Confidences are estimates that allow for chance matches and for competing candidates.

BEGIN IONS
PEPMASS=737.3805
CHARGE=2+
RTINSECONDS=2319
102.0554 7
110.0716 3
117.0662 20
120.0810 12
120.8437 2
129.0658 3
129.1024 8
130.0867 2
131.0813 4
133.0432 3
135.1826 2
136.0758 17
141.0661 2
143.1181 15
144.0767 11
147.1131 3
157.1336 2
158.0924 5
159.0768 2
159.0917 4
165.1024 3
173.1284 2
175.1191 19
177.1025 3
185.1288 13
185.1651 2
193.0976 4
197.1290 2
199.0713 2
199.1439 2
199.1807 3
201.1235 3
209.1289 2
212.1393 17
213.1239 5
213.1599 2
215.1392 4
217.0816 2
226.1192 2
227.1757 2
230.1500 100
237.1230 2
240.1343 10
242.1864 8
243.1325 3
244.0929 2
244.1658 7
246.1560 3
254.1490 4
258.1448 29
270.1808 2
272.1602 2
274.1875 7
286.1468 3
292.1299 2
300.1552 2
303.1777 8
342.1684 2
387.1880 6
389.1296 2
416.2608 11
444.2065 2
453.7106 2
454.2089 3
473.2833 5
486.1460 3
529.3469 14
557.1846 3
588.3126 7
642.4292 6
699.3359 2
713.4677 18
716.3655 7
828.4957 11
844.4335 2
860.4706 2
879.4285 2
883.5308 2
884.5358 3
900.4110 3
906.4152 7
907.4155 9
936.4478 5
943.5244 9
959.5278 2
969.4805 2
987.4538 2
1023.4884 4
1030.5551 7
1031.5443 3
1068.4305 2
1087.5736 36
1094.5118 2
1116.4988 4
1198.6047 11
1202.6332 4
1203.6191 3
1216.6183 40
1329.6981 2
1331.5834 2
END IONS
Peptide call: [Carbamidomethyl]-SLEGSDDAILLQR
P(correct): 0.80
Fragment assignments: 175.1191: y1; 303.1777: y2; 416.2608: y3; 529.3469: y4; 642.4292: y5; 713.4677: y6; 828.4957: y7; 943.5244: y8; 1030.5551: y9; 1087.5736: y10; 1216.6183: y11; 1329.6981: y12; 258.1448: b2; 387.1880: b3; 444.2065: b4; 158.0924: y1-17; 1198.6047: y11-18; 240.1343: b2-18; 117.0662: a1; 230.1500: a2; 157.1336: internal AI-28; 185.1288: internal AI; 199.1807: internal IL-28; 215.1392: internal LE-28; 227.1757: internal IL; 243.1325: internal LE; 300.1552: internal LEG; 389.1296: internal EGSD; 102.0554: imm E

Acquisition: Source organism: Sus scrofa domesticus. Sample conditions: material: decellularized heart extracellular matrix hydrogel. Digestion enzyme: trypsin. Run on Q Exactive HF, fragmented with HCD.